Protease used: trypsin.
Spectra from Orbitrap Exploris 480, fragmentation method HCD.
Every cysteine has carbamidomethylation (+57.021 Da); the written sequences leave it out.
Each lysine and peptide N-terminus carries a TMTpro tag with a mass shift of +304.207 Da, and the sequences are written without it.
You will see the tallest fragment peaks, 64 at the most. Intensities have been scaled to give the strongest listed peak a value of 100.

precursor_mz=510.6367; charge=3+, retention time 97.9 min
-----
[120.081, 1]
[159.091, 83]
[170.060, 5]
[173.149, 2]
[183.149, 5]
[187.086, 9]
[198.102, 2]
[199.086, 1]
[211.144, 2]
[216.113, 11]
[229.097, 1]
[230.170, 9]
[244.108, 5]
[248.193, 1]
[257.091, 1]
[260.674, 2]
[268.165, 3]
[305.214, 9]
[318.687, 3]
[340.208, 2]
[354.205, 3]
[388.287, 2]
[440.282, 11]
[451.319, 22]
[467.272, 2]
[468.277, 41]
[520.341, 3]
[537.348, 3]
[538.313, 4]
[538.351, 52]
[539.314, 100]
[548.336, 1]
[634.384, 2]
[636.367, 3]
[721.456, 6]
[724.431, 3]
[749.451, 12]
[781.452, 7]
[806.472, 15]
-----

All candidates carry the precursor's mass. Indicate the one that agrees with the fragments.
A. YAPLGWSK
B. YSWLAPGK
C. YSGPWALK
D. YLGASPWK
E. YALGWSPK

Candidate A. b and y ions with a match: 9 for A, 2 for B, 2 for C, 2 for D and 3 for E.

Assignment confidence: 99%
Assigned peaks: 539.314 [b2]; 159.091 [immonium W]; 538.351 [y2]; 468.277 [b1]; 451.319 [y1]; 806.472 [b5]; 749.451 [b4]; 440.282 [a1]; 216.113 [internal GW-CO]; 305.214 [intact tag]; 781.452 [y4]; 721.456 [a4]; 183.149 [internal PL-CO]; 244.108 [internal GW]; 636.367 [b3]; 724.431 [y3]; 268.165 [internal PLG]; 354.205 [y3-NH3 2+]; 520.341 [y2-H2O]; 211.144 [internal PL]; 260.674 [y2-H2O 2+]